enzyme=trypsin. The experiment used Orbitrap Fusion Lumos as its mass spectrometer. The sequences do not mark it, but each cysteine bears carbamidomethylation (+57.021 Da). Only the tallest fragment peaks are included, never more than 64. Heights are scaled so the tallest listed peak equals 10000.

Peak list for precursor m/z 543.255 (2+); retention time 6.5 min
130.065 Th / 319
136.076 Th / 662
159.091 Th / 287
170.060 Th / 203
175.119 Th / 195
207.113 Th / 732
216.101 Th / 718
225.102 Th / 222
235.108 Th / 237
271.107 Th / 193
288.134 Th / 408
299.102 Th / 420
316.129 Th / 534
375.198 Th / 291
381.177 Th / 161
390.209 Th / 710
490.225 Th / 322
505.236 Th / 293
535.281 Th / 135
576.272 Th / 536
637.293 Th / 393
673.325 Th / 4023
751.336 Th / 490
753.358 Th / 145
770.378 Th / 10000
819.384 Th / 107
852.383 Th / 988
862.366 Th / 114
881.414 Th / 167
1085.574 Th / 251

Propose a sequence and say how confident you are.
{"WEPPADTGGR": "99%"}

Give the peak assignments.
770.378 is y8, 673.325 is y7, 390.209 is y4, 576.272 is y6, 316.129 is b2, 288.134 is a2, 505.236 is y5, 159.091 is imm W, 175.119 is y1, 881.414 is y9-H2O, 381.177 is internal PPAD, 753.358 is y8-NH3

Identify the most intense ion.
m/z 770.378 is labelled y8, which refers to the last 8 residues (PPADTGGR), charge 1+.

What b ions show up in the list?
b2.

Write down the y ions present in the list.
y1, y4, y5, y6, y7 and y8.

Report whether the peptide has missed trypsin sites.
None.